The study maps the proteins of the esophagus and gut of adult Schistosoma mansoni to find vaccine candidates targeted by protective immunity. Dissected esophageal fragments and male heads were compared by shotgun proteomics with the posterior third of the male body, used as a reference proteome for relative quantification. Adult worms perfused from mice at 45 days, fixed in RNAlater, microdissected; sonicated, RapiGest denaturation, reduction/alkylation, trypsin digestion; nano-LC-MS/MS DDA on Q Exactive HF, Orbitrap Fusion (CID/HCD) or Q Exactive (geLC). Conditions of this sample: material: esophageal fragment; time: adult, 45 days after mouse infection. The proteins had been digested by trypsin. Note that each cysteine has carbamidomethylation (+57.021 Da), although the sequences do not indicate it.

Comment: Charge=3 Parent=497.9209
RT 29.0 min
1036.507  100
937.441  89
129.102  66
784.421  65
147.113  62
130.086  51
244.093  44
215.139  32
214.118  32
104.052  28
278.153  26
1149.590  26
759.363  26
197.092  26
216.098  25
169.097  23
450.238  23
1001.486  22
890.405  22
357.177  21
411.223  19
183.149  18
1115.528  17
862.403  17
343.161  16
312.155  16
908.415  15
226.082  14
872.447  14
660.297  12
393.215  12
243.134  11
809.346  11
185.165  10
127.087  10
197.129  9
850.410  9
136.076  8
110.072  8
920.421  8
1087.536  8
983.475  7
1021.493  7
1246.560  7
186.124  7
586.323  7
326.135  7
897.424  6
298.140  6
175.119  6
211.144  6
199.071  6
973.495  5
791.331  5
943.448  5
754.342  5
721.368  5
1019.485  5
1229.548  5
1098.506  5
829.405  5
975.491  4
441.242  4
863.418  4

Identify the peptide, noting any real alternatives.
* VNEIVSERDTAMK (prob. 0.99)

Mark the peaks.
y1 = 147.113 | y2 = 278.153 | y4 = 450.238 | y6 = 721.368 | y7 = 850.410 | y8 = 937.441 | y9 = 1036.507 | y10 = 1149.590 | b2 = 214.118 | b3 = 343.161 | y1-H2O = 129.102 | y1-NH3 = 130.086 | y8-NH3 = 920.421 | y9-NH3 = 1019.485 | b2-NH3 = 197.092 | b3-NH3 = 326.135 | a2 = 186.124 | int EI-CO = 215.139 | int NE-CO = 216.098 | int NE-H2O = 226.082 | int EI = 243.134 | int NE = 244.093 | int NEI = 357.177 | M immonium = 104.052